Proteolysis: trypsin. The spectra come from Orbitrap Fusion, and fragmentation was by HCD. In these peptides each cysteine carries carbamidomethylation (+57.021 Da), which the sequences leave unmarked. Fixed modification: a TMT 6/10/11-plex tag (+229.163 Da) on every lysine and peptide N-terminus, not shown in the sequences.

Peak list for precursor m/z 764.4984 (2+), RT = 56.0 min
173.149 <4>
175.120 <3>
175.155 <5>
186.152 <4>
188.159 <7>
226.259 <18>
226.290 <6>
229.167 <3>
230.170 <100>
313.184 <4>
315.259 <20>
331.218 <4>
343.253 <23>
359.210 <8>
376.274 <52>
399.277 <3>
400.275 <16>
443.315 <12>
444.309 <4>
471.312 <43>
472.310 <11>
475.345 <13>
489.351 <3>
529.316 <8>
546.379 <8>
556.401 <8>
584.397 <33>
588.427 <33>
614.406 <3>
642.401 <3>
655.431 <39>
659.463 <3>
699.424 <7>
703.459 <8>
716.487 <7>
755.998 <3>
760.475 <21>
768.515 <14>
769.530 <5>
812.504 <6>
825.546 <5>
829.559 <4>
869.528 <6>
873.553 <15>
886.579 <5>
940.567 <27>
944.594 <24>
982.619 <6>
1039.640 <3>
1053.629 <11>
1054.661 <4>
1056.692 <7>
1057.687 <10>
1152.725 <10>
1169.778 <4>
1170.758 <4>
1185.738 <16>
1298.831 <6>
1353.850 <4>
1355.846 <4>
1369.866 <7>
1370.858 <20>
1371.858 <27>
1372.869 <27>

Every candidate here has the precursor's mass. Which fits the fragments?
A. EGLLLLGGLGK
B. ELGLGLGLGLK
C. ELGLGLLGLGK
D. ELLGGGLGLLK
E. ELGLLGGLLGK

It's B: ELGLGLGLGLK. Matching the b and y ions to the spectrum gives 9 for A, 18 for B, 14 for C, 14 for D and 14 for E.

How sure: 99%
Assignments:
* 230.17 = intact tag
* 331.22 = a1
* 359.21 = b1
* 376.27 = y1
* 444.31 = a2
* 489.35 = y2
* 529.32 = b3
* 546.38 = y3
* 614.41 = a4
* 642.40 = b4
* 659.46 = y4
* 699.42 = b5
* 716.49 = y5
* 812.50 = b6
* 829.56 = y6
* 869.53 = b7
* 886.58 = y7
* 982.62 = b8
* 1039.64 = b9
* 1056.69 = y9
* 1152.73 = b10
* 1169.78 = y10